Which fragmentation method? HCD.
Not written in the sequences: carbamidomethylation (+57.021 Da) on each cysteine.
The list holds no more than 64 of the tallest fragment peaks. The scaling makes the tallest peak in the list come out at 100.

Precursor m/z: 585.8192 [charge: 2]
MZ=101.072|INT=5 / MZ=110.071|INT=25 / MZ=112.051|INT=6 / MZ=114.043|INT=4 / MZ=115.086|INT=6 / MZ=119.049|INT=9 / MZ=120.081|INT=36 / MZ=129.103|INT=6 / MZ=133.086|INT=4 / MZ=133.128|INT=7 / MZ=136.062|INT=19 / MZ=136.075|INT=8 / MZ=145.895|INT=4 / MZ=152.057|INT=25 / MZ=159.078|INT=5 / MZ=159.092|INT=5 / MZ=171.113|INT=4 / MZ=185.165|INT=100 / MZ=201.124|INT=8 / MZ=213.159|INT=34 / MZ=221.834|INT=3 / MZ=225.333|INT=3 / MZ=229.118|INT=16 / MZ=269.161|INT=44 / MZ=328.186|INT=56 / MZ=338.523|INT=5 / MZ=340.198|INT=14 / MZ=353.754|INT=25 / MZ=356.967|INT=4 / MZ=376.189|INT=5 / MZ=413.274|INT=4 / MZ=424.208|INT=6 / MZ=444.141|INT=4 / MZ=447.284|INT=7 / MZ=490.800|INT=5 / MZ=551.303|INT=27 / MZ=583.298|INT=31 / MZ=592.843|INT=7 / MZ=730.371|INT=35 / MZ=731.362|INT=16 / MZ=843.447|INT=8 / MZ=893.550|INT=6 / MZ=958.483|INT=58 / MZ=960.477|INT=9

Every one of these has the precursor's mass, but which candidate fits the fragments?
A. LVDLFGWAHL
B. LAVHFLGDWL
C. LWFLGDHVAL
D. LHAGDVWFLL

Option A, LVDLFGWAHL. Count of matched b and y ions: 8 for A, 0 for B, 0 for C and 0 for D.

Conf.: very high
Peak identities:
y2 269.161
y3 340.198
y5 583.298
y6 730.371
y7 843.447
y8 958.483
b2 213.159
b3 328.186
a2 185.165
internal DL-CO 201.124
internal DL 229.118
internal DLF 376.189
imm H 110.071
imm F 120.081
imm W 159.092